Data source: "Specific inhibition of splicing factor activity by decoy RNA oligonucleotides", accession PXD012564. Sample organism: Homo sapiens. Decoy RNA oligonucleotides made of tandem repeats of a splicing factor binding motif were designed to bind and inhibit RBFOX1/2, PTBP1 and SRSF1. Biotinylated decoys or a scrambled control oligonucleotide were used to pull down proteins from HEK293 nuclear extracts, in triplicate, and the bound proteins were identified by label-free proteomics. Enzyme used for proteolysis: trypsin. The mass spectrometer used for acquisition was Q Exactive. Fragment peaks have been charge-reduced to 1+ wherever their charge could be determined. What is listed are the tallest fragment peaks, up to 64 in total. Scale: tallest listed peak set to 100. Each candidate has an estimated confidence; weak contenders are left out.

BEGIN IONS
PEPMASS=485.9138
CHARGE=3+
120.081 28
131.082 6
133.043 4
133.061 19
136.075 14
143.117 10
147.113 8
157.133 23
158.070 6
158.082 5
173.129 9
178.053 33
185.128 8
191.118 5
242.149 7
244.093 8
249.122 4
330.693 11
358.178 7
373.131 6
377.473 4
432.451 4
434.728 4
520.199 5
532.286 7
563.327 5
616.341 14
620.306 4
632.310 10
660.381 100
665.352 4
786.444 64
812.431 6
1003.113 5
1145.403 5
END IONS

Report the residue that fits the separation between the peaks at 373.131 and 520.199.
For a gap of 147.068, the match is phenylalanine (F), with residue mass 147.068.

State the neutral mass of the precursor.
1454.720 Da, the result of (m/z minus 1.00728) times 3.

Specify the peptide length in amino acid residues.
The peptide has 11 residues.

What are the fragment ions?
147.113: y1
563.327: y4
660.381: y5
330.693: y5^2+
244.093: b2
373.131: b3
520.199: b4
120.081: immonium F
136.075: immonium Y

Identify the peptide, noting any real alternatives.
DQEFYIPYRPK (almost certain, 99%)